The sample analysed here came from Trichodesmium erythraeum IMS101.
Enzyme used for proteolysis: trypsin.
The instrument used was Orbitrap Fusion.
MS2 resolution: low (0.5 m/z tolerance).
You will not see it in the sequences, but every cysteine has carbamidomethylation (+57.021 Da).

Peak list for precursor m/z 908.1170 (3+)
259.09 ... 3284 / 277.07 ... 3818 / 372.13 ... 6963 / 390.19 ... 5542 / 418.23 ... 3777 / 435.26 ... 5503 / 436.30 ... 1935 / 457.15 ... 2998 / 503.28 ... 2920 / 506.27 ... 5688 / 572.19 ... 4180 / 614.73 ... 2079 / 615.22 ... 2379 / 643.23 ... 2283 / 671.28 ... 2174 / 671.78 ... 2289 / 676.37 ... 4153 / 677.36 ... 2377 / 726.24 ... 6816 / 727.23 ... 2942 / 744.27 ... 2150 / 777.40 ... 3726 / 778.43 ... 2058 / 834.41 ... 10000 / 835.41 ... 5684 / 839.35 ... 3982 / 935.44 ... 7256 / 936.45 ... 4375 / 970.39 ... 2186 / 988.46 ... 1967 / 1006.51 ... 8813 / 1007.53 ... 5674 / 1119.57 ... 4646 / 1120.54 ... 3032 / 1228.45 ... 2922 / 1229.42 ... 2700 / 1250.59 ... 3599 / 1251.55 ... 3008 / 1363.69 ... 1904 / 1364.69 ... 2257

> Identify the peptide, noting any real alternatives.
EM(ox)LLPDDEDATIIMIATGTGIAPYR 99%

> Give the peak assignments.
y3 = 435.26 | y4 = 506.27 | y6 = 676.37 | y7 = 777.40 | y8 = 834.41 | y9 = 935.44 | y10 = 1006.51 | y11 = 1119.57 | y12 = 1250.59 | y13 = 1363.69 | b2 = 277.07 | b3 = 390.19 | b4 = 503.28 | y10-H2O = 988.46 | b2-H2O = 259.09 | b3-H2O = 372.13 | b11-H2O = 1228.45 | b12-H2O 2+ = 671.28 | y3 iso1 = 436.30 | y6 iso1 = 677.36 | y7 iso1 = 778.43 | y8 iso1 = 835.41 | y9 iso1 = 936.45 | y10 iso1 = 1007.53 | y11 iso1 = 1120.54 | b11-H2O iso1 = 1229.42 | y12 iso1 = 1251.55